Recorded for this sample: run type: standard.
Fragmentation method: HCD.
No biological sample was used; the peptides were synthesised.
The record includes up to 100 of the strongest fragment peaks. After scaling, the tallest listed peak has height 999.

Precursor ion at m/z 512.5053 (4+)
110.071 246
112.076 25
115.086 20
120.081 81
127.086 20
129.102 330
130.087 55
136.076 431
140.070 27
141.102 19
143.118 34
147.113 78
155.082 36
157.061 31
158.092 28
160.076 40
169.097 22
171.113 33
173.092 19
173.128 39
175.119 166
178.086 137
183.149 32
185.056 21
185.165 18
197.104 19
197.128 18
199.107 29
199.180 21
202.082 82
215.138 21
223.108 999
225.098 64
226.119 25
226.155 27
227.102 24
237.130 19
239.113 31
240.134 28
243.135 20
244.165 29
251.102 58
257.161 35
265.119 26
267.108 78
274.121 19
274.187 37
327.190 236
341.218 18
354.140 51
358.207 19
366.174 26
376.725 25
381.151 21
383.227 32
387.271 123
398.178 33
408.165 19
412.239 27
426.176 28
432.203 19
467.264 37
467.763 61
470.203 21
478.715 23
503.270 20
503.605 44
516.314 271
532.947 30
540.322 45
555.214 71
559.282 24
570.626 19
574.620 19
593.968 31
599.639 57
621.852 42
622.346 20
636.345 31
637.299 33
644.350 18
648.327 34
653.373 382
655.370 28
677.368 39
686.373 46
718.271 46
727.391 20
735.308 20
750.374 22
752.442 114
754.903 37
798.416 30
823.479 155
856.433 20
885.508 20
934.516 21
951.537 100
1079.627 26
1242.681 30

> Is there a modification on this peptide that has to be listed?
Nope.

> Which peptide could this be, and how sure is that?
SYSNSHEYKQAVHELVR (99%)

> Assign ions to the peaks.
175.119 is y1; 274.187 is y2; 387.271 is y3; 516.314 is y4; 653.373 is y5; 327.190 is y5++; 752.442 is y6; 376.725 is y6++; 823.479 is y7; 412.239 is y7++; 951.537 is y8; 1079.627 is y9; 540.322 is y9++; 1242.681 is y10; 621.852 is y10++; 686.373 is y11++; 754.903 is y12++; 503.605 is y12+++; 798.416 is y13++; 570.626 is y14+++; 599.639 is y15+++; 251.102 is b2; 158.092 is y1-NH3; 257.161 is y2-NH3; 636.345 is y5-NH3; 934.516 is y8-NH3; 467.264 is y8-H2O++; 467.763 is y8-NH3++; 677.368 is y11-H2O++; 223.108 is a2; 143.118 is internal AV-CO; 171.113 is internal AV; 197.104 is internal SH-CO; 202.082 is internal SN; 215.138 is internal EL-CO; 225.098 is internal SH; 239.113 is internal HE-CO; 243.135 is internal EL; 267.108 is internal HE; 354.140 is internal SHE; 366.174 is internal VHE; 426.176 is internal SNSH; 110.071 is immonium H; 136.076 is immonium Y

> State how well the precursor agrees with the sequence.
The m/z calculates to 512.5053, so the error is +0.1 ppm.

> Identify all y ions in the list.
y1, y2, y3, y4, y5, y6, y7, y8, y9, y10, y11, y12, y13, y14 and y15.